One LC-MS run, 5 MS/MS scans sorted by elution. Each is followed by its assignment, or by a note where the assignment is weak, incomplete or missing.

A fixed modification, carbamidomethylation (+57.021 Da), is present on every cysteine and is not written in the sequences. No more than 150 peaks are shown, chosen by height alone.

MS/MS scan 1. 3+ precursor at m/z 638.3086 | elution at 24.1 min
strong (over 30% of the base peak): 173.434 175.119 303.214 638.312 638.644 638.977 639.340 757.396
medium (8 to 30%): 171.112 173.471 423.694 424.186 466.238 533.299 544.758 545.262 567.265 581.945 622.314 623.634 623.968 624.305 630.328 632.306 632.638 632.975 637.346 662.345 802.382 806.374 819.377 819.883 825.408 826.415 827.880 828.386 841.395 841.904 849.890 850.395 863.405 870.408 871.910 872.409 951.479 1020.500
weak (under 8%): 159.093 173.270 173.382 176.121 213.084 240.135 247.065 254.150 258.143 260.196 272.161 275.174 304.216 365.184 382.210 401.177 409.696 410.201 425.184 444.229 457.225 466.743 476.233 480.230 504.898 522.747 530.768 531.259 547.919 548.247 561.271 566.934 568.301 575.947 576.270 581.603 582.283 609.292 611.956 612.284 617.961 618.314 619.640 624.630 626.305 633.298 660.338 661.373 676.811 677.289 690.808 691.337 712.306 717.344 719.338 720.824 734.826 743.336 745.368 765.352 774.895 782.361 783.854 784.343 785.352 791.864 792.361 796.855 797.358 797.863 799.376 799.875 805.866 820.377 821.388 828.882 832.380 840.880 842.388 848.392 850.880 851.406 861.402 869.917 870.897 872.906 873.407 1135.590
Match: no confident match
Measured neutral mass: 1911.904 Da

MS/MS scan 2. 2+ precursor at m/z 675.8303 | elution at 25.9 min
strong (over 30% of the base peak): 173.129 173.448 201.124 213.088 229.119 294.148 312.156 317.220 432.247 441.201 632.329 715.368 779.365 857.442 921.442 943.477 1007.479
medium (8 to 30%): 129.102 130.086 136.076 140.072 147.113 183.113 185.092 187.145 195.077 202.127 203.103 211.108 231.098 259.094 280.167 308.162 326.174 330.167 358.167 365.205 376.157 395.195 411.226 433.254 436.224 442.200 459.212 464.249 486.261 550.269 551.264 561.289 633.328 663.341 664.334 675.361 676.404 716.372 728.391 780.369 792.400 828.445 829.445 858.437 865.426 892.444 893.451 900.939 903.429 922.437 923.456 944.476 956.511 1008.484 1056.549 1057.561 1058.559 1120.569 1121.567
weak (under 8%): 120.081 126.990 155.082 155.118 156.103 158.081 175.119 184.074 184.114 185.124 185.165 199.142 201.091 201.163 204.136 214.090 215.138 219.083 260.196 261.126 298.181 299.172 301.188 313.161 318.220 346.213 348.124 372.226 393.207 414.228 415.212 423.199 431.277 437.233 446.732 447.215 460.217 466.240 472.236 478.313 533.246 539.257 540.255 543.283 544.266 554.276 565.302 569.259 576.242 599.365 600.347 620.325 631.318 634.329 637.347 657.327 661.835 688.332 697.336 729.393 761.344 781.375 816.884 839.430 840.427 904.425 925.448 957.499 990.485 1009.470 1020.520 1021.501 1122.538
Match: ETIDIM(+15.99)AEN(+0.98)GIK
Certainty: 99%
Modifications: oxidation on M6 and deamidation on N9
Explained intensity: 42%
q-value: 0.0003
Measured neutral mass: 1349.646 Da
Order not shown by the fragments: E1-T2
Fragment ions:
y(1): 147.113
y(2): 260.196
y(3): 317.220
y(4): 432.247
y(5): 561.289
y(6): 632.329
y(7): 779.365
y(8): 892.444
y(8)^2: 446.732
y(9): 1007.479
y(10): 1120.569
b(2): 231.098
b(4): 459.212
y(1)-18: 129.102
y(1)-17: 130.086
y(5)-18: 543.283
y(5)-17: 544.266
y(7)-64: 715.368
y(7)-18: 761.344
y(8)-64: 828.445
y(9)-64: 943.477
b(2)-18: 213.088
b(3)-18: 326.174
b(4)-18: 441.201
b(5)-18: 554.276
a(2): 203.103
internal TID-18: 312.156
internal TID: 330.167
internal M(+15.99)AE: 348.124
internal DIM(+15.99): 376.157
b(2)-18 13C: 214.090
internal TID-18 13C: 313.161
y(3) 13C: 318.220
y(4) 13C: 433.254
b(4)-18 13C: 442.200
b(4) 13C: 460.217
y(6) 13C: 633.328
y(6) 13C2: 634.329
y(7)-64 13C: 716.372
y(7) 13C: 780.369
y(7) 13C2: 781.375
y(8)-64 13C: 829.445
y(8) 13C: 893.451
y(9)-64 13C: 944.476
y(9) 13C: 1008.484

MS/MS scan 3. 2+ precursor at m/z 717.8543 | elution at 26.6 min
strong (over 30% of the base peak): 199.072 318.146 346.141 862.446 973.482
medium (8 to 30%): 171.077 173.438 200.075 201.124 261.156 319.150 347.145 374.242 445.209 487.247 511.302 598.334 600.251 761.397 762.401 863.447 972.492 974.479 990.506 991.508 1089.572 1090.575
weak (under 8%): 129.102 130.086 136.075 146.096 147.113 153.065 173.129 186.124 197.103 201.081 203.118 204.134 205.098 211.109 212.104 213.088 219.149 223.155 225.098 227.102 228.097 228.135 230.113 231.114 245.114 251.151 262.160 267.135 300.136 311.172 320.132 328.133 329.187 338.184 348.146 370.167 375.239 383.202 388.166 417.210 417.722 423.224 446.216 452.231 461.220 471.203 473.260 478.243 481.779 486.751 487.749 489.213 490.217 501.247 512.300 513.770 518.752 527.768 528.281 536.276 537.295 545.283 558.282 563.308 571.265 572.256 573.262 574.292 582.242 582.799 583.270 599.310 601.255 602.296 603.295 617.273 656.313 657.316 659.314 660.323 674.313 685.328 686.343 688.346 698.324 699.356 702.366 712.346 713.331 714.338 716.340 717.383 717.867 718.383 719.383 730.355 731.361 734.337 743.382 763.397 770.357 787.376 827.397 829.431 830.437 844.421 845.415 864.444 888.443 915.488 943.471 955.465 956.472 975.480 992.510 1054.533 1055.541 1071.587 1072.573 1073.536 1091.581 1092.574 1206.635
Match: (+26.02)-DGFVQTYSHLGGK
Certainty: 90%
Modifications: an acetaldehyde adduct on the N-terminus
Explained intensity: 71%
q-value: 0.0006
Measured neutral mass: 1433.694 Da
Order not shown by the fragments: D1-G2
Fragment ions:
y(1): 147.113
y(2): 204.134
y(3): 261.156
y(4): 374.242
y(5): 511.302
y(6): 598.334
y(7): 761.397
y(8): 862.446
y(9): 990.506
y(10): 1089.572
y(10)^2: 545.283
b(2): 199.072
b(3): 346.141
b(4): 445.209
b(6): 674.313
y(1)-18: 129.102
y(1)-17: 130.086
y(2)-18: 186.124
y(7)-18: 743.382
y(9)-18: 972.492
y(9)-17: 973.482
y(9)-18^2: 486.751
y(9)-17^2: 487.247
b(3)-18: 328.133
b(6)-18: 656.313
a(2): 171.077
a(3): 318.146
internal SH-28: 197.103
internal GF: 205.098
internal QT-18: 212.104
internal HL-28: 223.155
internal SH: 225.098
internal VQ: 228.135
internal QT: 230.113
internal HL: 251.151
internal SHL: 338.184
internal TYSH: 489.213
internal YSHL: 501.247
imm. Y: 136.075
b(2) 13C: 200.075
y(3) 13C: 262.160
a(3) 13C: 319.150
b(3) 13C: 347.145
b(3) 13C2: 348.146
b(4) 13C: 446.216
y(9)-17^2 13C: 487.749
internal TYSH 13C: 490.217
y(5) 13C: 512.300
b(6)-18 13C: 657.316
y(7) 13C: 762.401
y(7) 13C2: 763.397
y(8) 13C: 863.447
y(8) 13C2: 864.444
y(9)-17 13C: 974.479
y(9)-17 13C2: 975.480
y(9) 13C: 991.508
y(9) 13C2: 992.510
y(10) 13C: 1090.575
y(10) 13C2: 1091.581

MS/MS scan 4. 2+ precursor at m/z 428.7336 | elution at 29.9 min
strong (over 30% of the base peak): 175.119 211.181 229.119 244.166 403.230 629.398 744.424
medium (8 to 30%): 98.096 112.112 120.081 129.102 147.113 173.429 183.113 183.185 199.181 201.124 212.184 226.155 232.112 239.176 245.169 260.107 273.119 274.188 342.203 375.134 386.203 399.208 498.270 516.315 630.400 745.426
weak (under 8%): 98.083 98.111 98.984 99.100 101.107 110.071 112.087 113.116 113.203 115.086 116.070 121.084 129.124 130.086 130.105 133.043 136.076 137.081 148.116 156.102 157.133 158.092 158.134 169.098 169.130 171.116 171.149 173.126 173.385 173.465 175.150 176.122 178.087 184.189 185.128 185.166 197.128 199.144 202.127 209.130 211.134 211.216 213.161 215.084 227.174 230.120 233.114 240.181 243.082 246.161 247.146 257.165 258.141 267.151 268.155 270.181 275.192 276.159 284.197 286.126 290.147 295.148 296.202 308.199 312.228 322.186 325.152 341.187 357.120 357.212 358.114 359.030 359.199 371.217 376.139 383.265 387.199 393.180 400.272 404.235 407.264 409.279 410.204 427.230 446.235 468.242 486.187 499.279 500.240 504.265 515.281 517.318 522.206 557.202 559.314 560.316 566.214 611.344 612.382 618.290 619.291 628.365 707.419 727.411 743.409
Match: (+26.02)-IVCVDPK
Certainty: 90%
Modifications: an acetaldehyde adduct on the N-terminus
Explained intensity: 35%
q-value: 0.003
Measured neutral mass: 855.453 Da
Order not shown by the fragments: I1-V2
Fragment ions:
y(1): 147.113
y(2): 244.166
y(3): 359.199
y(5): 618.290
b(2): 239.176
b(3): 399.208
b(4): 498.270
y(1)-18: 129.102
y(1)-17: 130.086
y(2)-18: 226.155
y(3)-18: 341.187
a(1): 112.112
a(2): 211.181
a(3): 371.217
internal CVD: 375.134
imm. K: 101.107
imm. C(cam): 133.043
a(1) 13C: 113.116
y(1)-18 13C: 130.105
y(1) 13C: 148.116
a(2) 13C: 212.184
b(2) 13C: 240.181
y(2) 13C: 245.169
internal CVD 13C: 376.139
y(5) 13C: 619.291

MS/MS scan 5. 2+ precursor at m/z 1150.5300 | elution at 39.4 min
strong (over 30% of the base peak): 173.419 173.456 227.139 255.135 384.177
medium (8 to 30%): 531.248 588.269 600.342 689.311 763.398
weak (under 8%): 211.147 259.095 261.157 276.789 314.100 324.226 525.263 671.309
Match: (+26.02)-DLEFGTPLLFEYIEEESNE
Certainty: 40%
Alternative assignments: anything else (prob. 60%)
Measured neutral mass: 2299.045 Da
Fragment ions:
b(2): 255.135
b(3): 384.177
b(4): 531.248
b(5): 588.269
b(6): 689.311
b(6)-18: 671.309
a(2): 227.139
internal PL: 211.147
internal EE: 259.095
internal PLLFE: 600.342

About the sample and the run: Sampled organism(s): Fusobacterium nucleatum subsp. nucleatum ATCC 23726. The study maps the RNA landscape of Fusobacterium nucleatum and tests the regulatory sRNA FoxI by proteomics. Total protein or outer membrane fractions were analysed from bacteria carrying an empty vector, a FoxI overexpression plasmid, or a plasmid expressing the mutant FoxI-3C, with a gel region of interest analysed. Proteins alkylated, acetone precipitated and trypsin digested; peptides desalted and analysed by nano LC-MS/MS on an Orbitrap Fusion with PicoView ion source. Experimental condition: strain: ATCC 23726. Protein digestion was performed with trypsin. Instrument: Orbitrap Fusion; fragmentation: HCD.